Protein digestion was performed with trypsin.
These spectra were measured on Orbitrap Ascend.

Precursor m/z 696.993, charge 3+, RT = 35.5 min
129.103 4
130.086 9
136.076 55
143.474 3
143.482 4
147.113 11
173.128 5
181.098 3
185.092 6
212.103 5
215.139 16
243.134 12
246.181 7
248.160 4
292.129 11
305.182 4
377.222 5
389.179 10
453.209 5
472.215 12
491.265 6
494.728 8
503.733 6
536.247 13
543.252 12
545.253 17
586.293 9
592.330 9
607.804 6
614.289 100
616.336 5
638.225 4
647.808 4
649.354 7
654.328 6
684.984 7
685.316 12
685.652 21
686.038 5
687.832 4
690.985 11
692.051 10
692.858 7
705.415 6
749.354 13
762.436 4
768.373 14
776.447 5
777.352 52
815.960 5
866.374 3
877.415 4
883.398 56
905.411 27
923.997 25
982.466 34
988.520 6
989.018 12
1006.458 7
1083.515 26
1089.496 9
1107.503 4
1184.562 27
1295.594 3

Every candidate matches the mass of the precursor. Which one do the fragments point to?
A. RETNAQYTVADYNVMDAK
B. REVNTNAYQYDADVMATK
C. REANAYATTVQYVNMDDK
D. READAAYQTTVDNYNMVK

It's D: READAAYQTTVDNYNMVK. Tally of matched b and y ions: 1 for A, 2 for B, 2 for C and 20 for D.

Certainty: 99%
Peak identities: 614.289 [b6], 883.398 [y7], 136.076 [immonium Y], 777.352 [b7], 982.466 [y8], 905.411 [b8], 1184.562 [y10], 1083.515 [y9], 545.253 [b10-H2O^2+], 768.373 [y6], 749.354 [a7], 543.252 [b5], 472.215 [b4], 292.129 [int YQ], 690.985 [precursor-H2O^3+], 147.113 [y1], 389.179 [b7^2+], 586.293 [a6], 1089.496 [b10-H2O], 130.086 [y1-NH3], 494.728 [b9-H2O^2+], 1006.458 [b9], 246.181 [y2], 491.265 [y4], 654.328 [y5], 503.733 [b9^2+], 377.222 [y3], 453.209 [b8^2+], 1107.503 [b10], 877.415 [a8], 129.103 [y1-H2O], 647.808 [y11-H2O^2+], 1295.594 [y11-NH3], 866.374 [y7-NH3]